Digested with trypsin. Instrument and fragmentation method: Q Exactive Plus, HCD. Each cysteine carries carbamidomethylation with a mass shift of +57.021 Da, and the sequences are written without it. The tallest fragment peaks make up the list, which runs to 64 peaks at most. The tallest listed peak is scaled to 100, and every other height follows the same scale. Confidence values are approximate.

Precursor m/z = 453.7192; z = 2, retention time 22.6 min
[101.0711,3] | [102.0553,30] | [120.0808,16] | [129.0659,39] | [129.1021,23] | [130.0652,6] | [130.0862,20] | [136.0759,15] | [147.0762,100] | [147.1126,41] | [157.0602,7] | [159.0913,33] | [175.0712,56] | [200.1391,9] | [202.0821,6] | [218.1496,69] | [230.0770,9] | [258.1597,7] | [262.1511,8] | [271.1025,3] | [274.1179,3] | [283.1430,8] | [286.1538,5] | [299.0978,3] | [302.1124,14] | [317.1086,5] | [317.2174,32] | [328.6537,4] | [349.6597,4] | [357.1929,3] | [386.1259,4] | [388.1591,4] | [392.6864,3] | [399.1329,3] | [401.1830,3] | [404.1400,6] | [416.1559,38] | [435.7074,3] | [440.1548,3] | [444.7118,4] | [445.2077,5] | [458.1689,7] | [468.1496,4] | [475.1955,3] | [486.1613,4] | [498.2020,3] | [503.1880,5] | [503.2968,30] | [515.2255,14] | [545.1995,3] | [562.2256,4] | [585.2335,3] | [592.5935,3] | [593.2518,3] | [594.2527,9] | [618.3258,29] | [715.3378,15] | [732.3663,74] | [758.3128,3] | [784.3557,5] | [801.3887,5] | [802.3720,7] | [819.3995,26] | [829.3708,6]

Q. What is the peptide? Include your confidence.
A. SSNDWVAK
Confidence: near certain
Next best: none found

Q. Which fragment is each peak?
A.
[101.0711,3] [unassigned] | [102.0553,30] [unassigned] | [120.0808,16] [unassigned] | [129.0659,39] [unassigned] | [129.1021,23] [y1-18] | [130.0652,6] [unassigned] | [130.0862,20] [y1-17] | [136.0759,15] [unassigned] | [147.0762,100] [a2] | [147.1126,41] [y1] | [157.0602,7] [b2-18] | [159.0913,33] [Imm-W] | [175.0712,56] [b2] | [200.1391,9] [y2-18] | [202.0821,6] [int SN] | [218.1496,69] [y2] | [230.0770,9] [int ND] | [258.1597,7] [int WV-28] | [262.1511,8] [unassigned] | [271.1025,3] [b3-18] | [274.1179,3] [int DW-28] | [283.1430,8] [unassigned] | [286.1538,5] [int WV] | [299.0978,3] [int SND-18] | [302.1124,14] [int DW] | [317.1086,5] [int SND] | [317.2174,32] [y3] | [328.6537,4] [unassigned] | [349.6597,4] [unassigned] | [357.1929,3] [int WVA] | [386.1259,4] [b4-18] | [388.1591,4] [unassigned] | [392.6864,3] [unassigned] | [399.1329,3] [unassigned] | [401.1830,3] [int DWV] | [404.1400,6] [b4] | [416.1559,38] [int NDW] | [435.7074,3] [unassigned] | [440.1548,3] [unassigned] | [444.7118,4] [p-18^2+] | [445.2077,5] [p-17^2+] | [458.1689,7] [unassigned] | [468.1496,4] [unassigned] | [475.1955,3] [unassigned] | [486.1613,4] [unassigned] | [498.2020,3] [unassigned] | [503.1880,5] [int SNDW] | [503.2968,30] [y4] | [515.2255,14] [int NDWV] | [545.1995,3] [unassigned] | [562.2256,4] [unassigned] | [585.2335,3] [unassigned] | [592.5935,3] [unassigned] | [593.2518,3] [unassigned] | [594.2527,9] [unassigned] | [618.3258,29] [y5] | [715.3378,15] [y6-17] | [732.3663,74] [y6] | [758.3128,3] [unassigned] | [784.3557,5] [unassigned] | [801.3887,5] [y7-18] | [802.3720,7] [y7-17] | [819.3995,26] [y7] | [829.3708,6] [unassigned]

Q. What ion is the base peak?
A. It is a2 at m/z 147.0762: the first 2 residues (SS), charge 1+, minus CO.

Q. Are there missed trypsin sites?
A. It has none.